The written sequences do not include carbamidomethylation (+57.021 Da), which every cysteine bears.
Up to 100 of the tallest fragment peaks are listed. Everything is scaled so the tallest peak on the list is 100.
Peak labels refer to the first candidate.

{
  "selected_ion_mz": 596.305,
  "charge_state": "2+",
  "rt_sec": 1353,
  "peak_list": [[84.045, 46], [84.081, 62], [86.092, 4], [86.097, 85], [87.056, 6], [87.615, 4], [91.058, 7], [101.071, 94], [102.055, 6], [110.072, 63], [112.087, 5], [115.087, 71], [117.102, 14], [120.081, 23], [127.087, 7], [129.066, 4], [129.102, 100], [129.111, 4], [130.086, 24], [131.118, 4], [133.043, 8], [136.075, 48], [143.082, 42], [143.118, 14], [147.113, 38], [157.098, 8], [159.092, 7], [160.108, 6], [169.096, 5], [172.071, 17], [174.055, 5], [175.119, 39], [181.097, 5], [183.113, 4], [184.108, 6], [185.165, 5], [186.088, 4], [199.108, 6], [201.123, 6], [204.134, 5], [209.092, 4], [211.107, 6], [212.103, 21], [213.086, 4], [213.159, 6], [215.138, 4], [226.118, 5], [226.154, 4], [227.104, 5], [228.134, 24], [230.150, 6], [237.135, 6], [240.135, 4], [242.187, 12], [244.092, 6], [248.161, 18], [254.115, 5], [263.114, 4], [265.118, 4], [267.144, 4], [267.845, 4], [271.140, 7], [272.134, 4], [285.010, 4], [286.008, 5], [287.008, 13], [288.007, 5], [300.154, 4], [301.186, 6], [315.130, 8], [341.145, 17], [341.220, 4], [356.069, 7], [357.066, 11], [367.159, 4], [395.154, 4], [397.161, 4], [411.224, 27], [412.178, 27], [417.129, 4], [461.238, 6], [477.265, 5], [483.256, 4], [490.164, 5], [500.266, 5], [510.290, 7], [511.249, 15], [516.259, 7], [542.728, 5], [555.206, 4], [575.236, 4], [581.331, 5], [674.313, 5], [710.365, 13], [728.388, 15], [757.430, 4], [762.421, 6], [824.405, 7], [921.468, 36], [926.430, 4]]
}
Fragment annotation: 147.113 is y1 +K, 248.161 is y2 +T, 411.224 is y3 +Y, 510.290 is y4 +V, 581.331 is y5 +A, 921.468 is y8 +PNE, 461.238 is y8^2, 143.082 is b1 +[Carbamyl]-V, 271.140 is b2 +Q, 129.102 is y1-H2O, 130.086 is y1-NH3, 230.150 is y2-H2O, 516.259 is y9-H2O^2, 254.115 is b2-NH3, 926.430 is b8-H2O, 115.087 is a1, 300.154 is int(EAV), 315.130 is int(NEA), 341.145 is int(PNE), 511.249 is int(PNEAV), 674.313 is int(PNEAVY), 84.045 is imm. E-H2O, 84.081 is imm. K-NH3, 87.056 is imm. N, 101.071 is imm. Q, 102.055 is imm. E, 136.075 is imm. Y
Possible identities: {"[Carbamyl]-VQPNEAVYTK": "almost certain, 99%"}
Mods: carbamylation on the N-terminus
Formula: C52H82N14O18
Calculated monoisotopic mass: 1190.5932 Da

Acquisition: The sample comes from Homo sapiens. Experimental condition: material: lung tissue; clinical group: adjacent non-tumor lung; method: label-free LC-MS/MS, Q Exactive, basic reversed-phase fractionation; fraction: bRPLC fraction 01. The peptides come from proteins digested with trypsin. Fragmentation was done with HCD.